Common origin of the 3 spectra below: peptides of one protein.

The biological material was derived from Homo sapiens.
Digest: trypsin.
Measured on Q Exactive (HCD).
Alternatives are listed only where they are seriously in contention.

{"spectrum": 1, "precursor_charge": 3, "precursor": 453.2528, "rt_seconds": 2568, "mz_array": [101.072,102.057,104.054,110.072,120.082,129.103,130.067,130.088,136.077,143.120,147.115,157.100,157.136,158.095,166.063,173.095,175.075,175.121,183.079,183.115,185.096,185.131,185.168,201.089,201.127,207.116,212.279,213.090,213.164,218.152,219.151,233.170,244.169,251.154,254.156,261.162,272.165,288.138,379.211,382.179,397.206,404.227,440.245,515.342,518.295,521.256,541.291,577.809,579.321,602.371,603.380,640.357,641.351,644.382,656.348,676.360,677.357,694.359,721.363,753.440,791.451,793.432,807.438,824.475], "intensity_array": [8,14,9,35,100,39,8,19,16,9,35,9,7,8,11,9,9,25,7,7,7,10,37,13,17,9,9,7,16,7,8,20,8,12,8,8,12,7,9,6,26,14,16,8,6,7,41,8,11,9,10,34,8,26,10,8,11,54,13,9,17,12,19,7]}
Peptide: EAVFSALVTGHAR, confident, 99%
Annotated peaks: 175.121 (y1); 440.245 (y4); 541.291 (y5); 640.357 (y6); 753.440 (y7); 824.475 (y8); 579.321 (y11^2); 201.089 (b2); 158.095 (y1-NH3); 807.438 (y8-NH3); 404.227 (y8-NH3^2); 183.079 (b2-H2O); 102.057 (a1); 173.095 (a2); 272.165 (a3); 110.072 (imm. H); 120.082 (imm. F)

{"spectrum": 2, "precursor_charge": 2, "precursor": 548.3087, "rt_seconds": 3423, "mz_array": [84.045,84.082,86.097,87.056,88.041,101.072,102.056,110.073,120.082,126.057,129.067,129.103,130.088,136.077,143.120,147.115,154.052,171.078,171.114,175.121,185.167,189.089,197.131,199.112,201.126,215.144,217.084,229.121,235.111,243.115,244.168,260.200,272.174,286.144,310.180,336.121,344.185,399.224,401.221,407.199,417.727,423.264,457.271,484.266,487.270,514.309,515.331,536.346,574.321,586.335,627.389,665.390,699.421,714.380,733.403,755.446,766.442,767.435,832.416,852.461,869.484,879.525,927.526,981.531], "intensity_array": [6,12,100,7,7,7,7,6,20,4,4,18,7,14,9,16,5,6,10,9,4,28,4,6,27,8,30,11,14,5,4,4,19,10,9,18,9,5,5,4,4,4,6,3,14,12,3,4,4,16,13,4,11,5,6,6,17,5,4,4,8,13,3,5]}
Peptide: SEITELLYK, confident, 99%
Annotated peaks: 147.115 (y1); 310.180 (y2); 423.264 (y3); 536.346 (y4); 665.390 (y5); 766.442 (y6); 879.525 (y7); 217.084 (b2); 129.103 (y1-H2O); 130.088 (y1-NH3); 189.089 (a2); 344.185 (EIT internal); 457.271 (ITEL internal); 84.045 (imm. E-H2O); 84.082 (imm. K-NH3); 86.097 (imm. L/I); 102.056 (imm. E); 136.077 (imm. Y)

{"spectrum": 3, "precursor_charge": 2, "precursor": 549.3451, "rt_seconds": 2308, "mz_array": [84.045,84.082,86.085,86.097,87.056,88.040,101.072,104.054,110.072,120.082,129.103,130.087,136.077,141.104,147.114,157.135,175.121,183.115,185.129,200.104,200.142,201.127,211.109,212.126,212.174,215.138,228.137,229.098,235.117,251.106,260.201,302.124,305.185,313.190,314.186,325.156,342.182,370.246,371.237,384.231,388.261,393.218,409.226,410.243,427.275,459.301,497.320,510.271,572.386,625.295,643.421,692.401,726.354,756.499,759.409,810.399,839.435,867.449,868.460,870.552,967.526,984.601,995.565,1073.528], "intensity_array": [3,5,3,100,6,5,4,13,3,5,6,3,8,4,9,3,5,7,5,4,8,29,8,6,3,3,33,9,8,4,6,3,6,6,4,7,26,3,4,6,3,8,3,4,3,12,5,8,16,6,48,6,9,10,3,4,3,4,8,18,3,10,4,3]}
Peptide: INNIALAQIK, confident, 99%
Annotated peaks: 147.114 (y1); 260.201 (y2); 388.261 (y3); 459.301 (y4); 572.386 (y5); 643.421 (y6); 756.499 (y7); 870.552 (y8); 984.601 (y9); 228.137 (b2); 342.182 (b3); 129.103 (y1-H2O); 130.087 (y1-NH3); 371.237 (y3-NH3); 370.246 (y7-NH3^2); 427.275 (y8-NH3^2); 211.109 (b2-NH3); 325.156 (b3-NH3); 200.142 (a2); 314.186 (a3); 157.135 (IA-CO internal); 185.129 (IA internal); 200.104 (AQ internal); 229.098 (NN internal); 313.190 (LAQ internal); 384.231 (ALAQ internal); 84.045 (imm. Q-NH3); 84.082 (imm. K-NH3); 86.097 (imm. L/I); 87.056 (imm. N); 101.072 (imm. Q)

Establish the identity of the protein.
Leucine-rich PPR motif-containing protein, mitochondrial (LRPPRC, P42704).

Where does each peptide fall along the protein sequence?
EAVFSALVTGHAR (232-244), SEITELLYK (558-566), INNIALAQIK (1180-1189).

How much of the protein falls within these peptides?
The peptides include 32 of the 1394 residues of the protein (2%).